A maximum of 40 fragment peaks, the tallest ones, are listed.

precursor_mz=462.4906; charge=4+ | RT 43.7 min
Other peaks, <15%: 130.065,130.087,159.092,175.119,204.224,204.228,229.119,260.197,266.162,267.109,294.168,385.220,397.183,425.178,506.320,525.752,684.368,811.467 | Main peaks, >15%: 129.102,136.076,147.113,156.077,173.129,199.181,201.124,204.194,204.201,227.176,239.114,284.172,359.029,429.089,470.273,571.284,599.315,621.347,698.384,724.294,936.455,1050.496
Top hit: HRLVDEEGNLIGETHK
Confidence: secure, 99%
Modifications: none
Error: -0.0 ppm
Intensity explained: 27%
Bond coverage: 10 of 15
Observed mass: 1845.933 Da
Residues whose order the peaks leave open: H1-R2, L3-V4, E6-G8, G12-E13
Peaks accounted for: 571.284 (y5); 1050.496 (b9); 129.102 (y1-H2O); 147.113 (y1); 936.455 (b8); 284.172 (y2); 621.347 (b5); 385.220 (y3); 266.162 (y2-H2O); 684.368 (y6); 525.752 (b9++); 425.178 (int. GETH); 506.320 (b4); 130.087 (y1-NH3); 294.168 (b2)

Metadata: Cleavage enzyme: trypsin. Note that the instrument was Q Exactive.